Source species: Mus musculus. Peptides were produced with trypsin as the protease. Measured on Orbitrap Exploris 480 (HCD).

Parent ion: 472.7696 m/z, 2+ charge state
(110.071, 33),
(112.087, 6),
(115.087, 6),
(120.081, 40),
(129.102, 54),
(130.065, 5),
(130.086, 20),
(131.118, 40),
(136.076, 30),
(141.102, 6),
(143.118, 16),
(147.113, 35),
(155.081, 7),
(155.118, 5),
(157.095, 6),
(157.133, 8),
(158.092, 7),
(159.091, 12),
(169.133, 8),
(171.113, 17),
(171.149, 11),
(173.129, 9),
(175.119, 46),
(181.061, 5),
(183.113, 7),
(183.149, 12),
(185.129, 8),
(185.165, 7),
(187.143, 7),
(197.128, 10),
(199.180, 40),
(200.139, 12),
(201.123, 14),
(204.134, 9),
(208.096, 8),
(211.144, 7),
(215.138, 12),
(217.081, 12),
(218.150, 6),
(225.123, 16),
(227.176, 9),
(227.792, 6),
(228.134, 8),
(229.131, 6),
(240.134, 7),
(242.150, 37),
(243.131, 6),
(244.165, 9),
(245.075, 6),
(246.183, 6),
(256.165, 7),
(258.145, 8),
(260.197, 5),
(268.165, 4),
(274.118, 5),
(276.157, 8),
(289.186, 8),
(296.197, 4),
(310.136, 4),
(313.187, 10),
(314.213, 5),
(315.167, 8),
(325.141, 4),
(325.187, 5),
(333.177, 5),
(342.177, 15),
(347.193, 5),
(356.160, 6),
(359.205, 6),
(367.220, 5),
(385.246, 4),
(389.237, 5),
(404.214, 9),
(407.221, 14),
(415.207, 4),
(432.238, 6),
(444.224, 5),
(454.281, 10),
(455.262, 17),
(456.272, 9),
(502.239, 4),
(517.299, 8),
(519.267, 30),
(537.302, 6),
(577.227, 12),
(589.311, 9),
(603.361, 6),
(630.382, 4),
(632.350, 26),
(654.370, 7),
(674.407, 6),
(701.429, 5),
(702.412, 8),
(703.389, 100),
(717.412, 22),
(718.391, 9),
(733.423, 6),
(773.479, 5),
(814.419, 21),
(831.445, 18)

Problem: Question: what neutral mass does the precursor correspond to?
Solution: Mass (neutral) 943.525 Da, computed as (m/z − 1.00728) × 2.

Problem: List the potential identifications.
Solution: LQAISWAR, almost certain, 99%

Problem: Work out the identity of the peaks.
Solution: 175.119 (y1), 432.238 (y3), 519.267 (y4), 632.350 (y5), 703.389 (y6), 831.445 (y7), 242.150 (b2), 313.187 (b3), 158.092 (y1-NH3), 229.131 (y2-NH3), 415.207 (y3-NH3), 502.239 (y4-NH3), 814.419 (y7-NH3), 407.221 (y7-H2O²⁺), 225.123 (b2-NH3), 112.087 (immonium R-NH3), 159.091 (immonium W)

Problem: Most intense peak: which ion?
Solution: For m/z 703.389, the assignment is y6: the last 6 residues (AISWAR), charge 1+.

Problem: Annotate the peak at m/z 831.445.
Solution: The annotation at m/z 831.445 is y7, which stands for the last 7 residues (QAISWAR), charge 1+.

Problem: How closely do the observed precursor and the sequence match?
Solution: theoretical_mz=472.7693; error=+0.7 ppm.

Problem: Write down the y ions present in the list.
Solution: y1, y3, y4, y5, y6 and y7.